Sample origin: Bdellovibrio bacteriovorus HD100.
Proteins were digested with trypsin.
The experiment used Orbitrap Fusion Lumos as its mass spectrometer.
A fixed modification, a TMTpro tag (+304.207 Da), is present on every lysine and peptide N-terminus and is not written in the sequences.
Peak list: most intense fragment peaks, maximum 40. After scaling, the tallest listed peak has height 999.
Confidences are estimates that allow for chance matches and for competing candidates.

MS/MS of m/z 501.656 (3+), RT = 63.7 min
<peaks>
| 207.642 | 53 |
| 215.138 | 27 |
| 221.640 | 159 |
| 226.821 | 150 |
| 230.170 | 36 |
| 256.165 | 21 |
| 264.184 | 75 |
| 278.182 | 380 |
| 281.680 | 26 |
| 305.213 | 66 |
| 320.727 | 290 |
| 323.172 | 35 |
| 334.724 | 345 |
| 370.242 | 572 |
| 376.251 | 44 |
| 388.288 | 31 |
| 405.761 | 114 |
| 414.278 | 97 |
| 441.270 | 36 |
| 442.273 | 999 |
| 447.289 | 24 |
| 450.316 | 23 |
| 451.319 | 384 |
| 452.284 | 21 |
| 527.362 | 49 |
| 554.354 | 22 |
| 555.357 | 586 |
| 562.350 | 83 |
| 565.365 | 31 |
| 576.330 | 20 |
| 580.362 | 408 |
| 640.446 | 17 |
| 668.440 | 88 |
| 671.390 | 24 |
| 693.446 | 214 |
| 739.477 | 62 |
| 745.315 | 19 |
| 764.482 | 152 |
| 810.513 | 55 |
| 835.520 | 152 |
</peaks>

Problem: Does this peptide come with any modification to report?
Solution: No, nothing to report.

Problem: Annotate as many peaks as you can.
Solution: {"221.640": "b1++", "256.165": "int IAA", "278.182": "b2++", "281.680": "y2-H2O++", "305.213": "cleaved tag", "334.724": "b3++", "370.242": "b4++", "405.761": "b5++", "414.278": "a1", "442.273": "b1", "451.319": "y1", "527.362": "a2", "555.357": "b2", "562.350": "y2-H2O", "580.362": "y2", "640.446": "a3", "668.440": "b3", "693.446": "y3", "739.477": "b4", "764.482": "y4", "810.513": "b5", "835.520": "y5"}

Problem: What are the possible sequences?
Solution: HLIAALEK
Posterior probability: 99%